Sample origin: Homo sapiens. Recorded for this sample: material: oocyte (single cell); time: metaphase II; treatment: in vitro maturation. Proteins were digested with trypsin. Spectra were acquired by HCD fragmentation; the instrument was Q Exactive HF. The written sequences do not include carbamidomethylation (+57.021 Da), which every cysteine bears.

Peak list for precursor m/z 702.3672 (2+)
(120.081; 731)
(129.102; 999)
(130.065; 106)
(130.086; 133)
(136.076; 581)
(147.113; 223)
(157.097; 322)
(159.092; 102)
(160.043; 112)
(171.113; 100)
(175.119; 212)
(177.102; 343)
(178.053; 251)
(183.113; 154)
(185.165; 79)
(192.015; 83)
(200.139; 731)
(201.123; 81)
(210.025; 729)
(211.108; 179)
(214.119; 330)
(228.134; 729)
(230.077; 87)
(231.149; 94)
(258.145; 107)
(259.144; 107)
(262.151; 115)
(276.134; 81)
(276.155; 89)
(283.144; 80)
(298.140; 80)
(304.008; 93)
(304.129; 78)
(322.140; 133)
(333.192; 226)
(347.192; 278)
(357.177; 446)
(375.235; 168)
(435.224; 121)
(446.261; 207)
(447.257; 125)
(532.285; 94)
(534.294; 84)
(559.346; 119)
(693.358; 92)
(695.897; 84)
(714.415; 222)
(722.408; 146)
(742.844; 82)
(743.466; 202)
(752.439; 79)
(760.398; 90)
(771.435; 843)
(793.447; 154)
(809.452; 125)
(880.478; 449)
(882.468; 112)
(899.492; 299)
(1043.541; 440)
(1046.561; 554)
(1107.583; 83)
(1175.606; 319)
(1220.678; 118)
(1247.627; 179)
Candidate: GVGFYSAYLVAEK [99%]
Modified residues: none
Calculated mass: 1402.7133 Da
Error: +4.7 ppm
Explained intensity: 40%
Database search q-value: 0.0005
Observed mass: 1402.720 Da
Residues the ladder does not order: G1-V2
Fragment annotation:
a(2)	129.102
imm F	120.081
imm Y	136.076
y(8)	880.478
y(9)	1043.541
b(3)	214.119
b(2)	157.097
y(3)	347.192
y(1)	147.113
y(4)	446.261
y(11)	1247.627
y(7)	793.447
y(6)	722.408
y(1)-NH3	130.086
YSA internal	322.140
AYLV internal	447.257
SAYL internal	435.224
y(5)	559.346
y(2)-H2O	258.145
p-H2O 2+	693.358
y(2)	276.155
YSA-H2O internal	304.129